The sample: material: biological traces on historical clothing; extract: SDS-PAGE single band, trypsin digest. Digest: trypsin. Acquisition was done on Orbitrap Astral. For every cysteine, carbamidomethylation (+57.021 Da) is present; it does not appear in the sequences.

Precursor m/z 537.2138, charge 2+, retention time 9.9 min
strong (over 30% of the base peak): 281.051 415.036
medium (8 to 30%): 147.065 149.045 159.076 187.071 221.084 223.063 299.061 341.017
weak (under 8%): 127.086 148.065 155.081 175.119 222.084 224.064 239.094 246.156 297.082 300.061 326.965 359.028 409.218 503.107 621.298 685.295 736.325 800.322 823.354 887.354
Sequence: DASDM(ox)EYAR
Match confidence: probable
Alternatives: none in contention
Modifications: oxidation on M5
Theoretical neutral mass: 1072.4131 Da
Mass error: -0.1 ppm
Explained intensity: 16%
Bonds covered: 6 of 8
Precursor neutral mass: 1072.413 Da
Order taken from the database: D1-A2, M5-E6
Annotation: 159.076: a2+, 175.119: y1+, 187.071: b2+, 246.156: y2+, 409.218: y3+, 621.298: y5-CH4SO+, 685.295: y5+, 736.325: y6-CH4SO+, 800.322: y6+, 823.354: y7-CH4SO+, 887.354: y7+